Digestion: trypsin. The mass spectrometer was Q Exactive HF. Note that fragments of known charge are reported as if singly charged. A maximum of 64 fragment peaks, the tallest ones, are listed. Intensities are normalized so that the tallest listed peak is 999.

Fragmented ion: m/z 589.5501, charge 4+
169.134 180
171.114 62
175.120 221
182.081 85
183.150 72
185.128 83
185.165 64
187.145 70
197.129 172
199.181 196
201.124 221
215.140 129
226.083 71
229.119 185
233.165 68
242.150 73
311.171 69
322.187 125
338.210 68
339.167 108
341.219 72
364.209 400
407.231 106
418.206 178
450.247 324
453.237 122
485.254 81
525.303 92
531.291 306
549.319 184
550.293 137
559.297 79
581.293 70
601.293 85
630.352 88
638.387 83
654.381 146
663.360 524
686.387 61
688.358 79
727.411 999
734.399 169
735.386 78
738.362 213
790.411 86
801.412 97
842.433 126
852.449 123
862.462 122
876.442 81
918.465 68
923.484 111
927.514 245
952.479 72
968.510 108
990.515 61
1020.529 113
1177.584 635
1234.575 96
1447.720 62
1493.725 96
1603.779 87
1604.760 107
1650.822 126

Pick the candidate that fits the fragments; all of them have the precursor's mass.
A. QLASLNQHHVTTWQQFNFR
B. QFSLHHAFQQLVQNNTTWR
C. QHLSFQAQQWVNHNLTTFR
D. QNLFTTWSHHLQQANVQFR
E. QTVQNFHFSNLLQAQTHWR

The answer is D.

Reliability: 99%
Annotation: y1 = 175.120; b2-NH3 = 226.083; y2 = 322.187; b3-NH3 = 339.167; b10^3 = 418.206; y3 = 450.247; b4-H2O = 485.254; y4 = 549.319; y5 = 663.360; y6 = 734.399; b12-H2O^2 = 738.362; y7 = 862.462; y14^2 = 876.442; y15-NH3^2 = 918.465; y8 = 990.515; b10-H2O = 1234.575; y12-NH3 = 1447.720; b12 = 1493.725; b13-H2O = 1603.779; b13-NH3 = 1604.760; y13 = 1650.822